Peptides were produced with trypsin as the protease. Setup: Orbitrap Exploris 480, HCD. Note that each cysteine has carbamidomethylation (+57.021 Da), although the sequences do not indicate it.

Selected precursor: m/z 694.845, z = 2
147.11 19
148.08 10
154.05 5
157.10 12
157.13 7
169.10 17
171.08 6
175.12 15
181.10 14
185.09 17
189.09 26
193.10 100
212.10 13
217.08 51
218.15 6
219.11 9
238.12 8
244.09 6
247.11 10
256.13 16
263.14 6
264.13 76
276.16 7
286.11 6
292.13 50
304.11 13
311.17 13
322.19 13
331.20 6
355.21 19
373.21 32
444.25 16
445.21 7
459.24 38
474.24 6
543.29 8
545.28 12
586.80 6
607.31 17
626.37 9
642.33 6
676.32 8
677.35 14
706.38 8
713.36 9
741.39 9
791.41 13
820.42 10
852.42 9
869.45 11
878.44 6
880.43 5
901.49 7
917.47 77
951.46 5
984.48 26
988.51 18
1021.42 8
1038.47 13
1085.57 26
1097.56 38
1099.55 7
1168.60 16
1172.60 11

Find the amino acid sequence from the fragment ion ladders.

Precursor neutral mass is 1387.675 Da (m/z 694.845, charge state 2+).

Reading the y ions from the C-terminus, with water plus a proton (19.018) as the start:
y1 147.11: +128.09 = K
y2 276.16: +129.05 = E
y3 373.21: +97.05 = P
y4 444.25: +71.04 = A
y5 607.31: +163.06 = Y
y6 706.38: +99.07 = V
y7 820.42: +114.04 = N
y8 917.47: +97.05 = P
y9 988.51: +71.04 = A
y10 1085.57: +97.06 = P
y11 1172.60: +87.03 = S
Final y -> MH+: 216.08 = a gap that fits D + T, or E + S (order open)

b series (read from the N-terminus; start 1.007, a proton):
b2 217.08: +216.07 = a gap that fits D + T, or E + S (order open)
b3 304.11: +87.03 = S

From these steps alone: <216.07>SPAPNVYAPEK.

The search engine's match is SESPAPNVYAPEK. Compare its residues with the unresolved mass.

Gap 216.07 -> SE (216.075)
Peptide mass: 1387.662 Da (calculated).

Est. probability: 90%
Peak labels: 147.11 (y1); 189.09 (a2); 217.08 (b2); 238.12 (int SPA-H2O); 256.13 (int SPA); 276.16 (y2); 286.11 (b3-H2O); 304.11 (b3); 311.17 (int PNV); 373.21 (y3); 444.25 (y4); 459.24 (y8²⁺); 474.24 (int PNVY); 543.29 (y10²⁺); 545.28 (int PNVYA); 586.80 (y11²⁺); 607.31 (y5); 642.33 (int PAPNVY); 706.38 (y6); 820.42 (y7); 917.47 (y8); 988.51 (y9); 1085.57 (y10); 1172.60 (y11)